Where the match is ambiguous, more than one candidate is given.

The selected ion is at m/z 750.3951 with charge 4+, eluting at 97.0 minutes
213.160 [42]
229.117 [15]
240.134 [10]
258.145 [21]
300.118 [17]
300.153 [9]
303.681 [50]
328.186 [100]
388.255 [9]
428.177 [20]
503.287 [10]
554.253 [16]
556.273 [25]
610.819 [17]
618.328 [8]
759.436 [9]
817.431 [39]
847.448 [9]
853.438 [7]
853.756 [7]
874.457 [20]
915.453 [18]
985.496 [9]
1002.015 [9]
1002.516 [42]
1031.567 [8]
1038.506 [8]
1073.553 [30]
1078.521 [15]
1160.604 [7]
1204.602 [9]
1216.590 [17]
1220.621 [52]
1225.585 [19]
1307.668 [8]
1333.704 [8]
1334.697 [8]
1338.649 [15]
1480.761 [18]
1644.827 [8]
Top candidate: VIDLPSDQKPYVYFIFAQDQKDLQK - very strong
Modified residues: none | Elemental formula: C140H212N32O41 | Theoretical neutral mass: 2997.5488 Da | Explained intensity: 64% | Cleavages seen: 13 of 24 | Neutral mass: 2997.551 Da | Order not shown by the fragments: V1-I2, P5-K9, P10-Y13, Q20-K21, L23-K25
Fragment annotation: 213.16 b2 | 229.12 internal-ID | 258.15 y2-NH3 | 300.12 internal-PSD | 328.19 b3 | 388.26 y3 | 428.18 internal-PSDQ | 503.29 y4 | 556.27 internal-PSDQK | 610.82 y10++ | 759.44 y6 | 853.44 y21+++ | 874.46 y7 | 985.50 y8-NH3 | 1002.02 y16++ | 1002.52 y8 | 1073.55 y9 | 1220.62 y10 | 1333.70 y11 | 1334.70 y11 iso1 | 1480.76 y12

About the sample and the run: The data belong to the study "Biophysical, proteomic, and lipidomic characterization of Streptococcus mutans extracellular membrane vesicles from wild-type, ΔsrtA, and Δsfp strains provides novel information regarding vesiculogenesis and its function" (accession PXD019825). Species of origin: Streptococcus mutans serotype C. The sample: material: cytoplasmic membrane; medium: Terleckyj defined medium; genotype: wild type. Digest: trypsin. Analysis was carried out on Q Exactive HF.